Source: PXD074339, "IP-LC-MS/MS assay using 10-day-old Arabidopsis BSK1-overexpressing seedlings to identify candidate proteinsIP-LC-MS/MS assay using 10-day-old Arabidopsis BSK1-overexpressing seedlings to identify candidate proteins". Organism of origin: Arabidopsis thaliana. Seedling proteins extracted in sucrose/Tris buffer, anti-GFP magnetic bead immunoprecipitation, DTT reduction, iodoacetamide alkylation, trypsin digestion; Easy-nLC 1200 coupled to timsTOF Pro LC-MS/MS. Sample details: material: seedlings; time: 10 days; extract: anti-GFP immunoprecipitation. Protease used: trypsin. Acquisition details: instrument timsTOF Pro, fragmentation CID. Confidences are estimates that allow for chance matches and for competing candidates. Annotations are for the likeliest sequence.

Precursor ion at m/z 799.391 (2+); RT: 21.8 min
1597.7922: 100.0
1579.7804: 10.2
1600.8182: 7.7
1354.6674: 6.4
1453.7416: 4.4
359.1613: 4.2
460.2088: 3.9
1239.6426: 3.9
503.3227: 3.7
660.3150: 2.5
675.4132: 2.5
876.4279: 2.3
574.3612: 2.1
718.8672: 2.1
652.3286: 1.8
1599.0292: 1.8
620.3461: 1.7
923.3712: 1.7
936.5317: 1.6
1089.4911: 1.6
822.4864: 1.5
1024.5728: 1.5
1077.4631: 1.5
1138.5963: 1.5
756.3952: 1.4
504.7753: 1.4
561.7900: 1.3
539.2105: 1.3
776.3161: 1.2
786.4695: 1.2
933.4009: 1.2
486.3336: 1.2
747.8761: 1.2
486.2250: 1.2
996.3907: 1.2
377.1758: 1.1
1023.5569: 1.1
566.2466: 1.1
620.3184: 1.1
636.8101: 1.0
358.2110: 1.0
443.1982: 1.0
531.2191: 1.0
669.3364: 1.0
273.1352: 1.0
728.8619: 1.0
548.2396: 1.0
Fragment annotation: 503.3227 = y4, 574.3612 = y5, 675.4132 = y6, 822.4864 = y7, 936.5317 = y8, 1023.5569 = y9, 1138.5963 = y10, 1239.6426 = y11, 620.3184 = y11 2+, 1354.6674 = y12, 1453.7416 = y13, 359.1613 = b4, 460.2088 = b5, 776.3161 = b8, 923.3712 = b9, 669.3364 = y12-NH3 2+, 718.8672 = y13-NH3 2+, 1077.4631 = b11-H2O, 1597.7922 = precursor
What it could be:
#1 SGVDTDSNFTAEKVK - 99%
Explained intensity: 73% | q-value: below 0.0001 | Order not shown by the fragments: S1-G2, E12-K15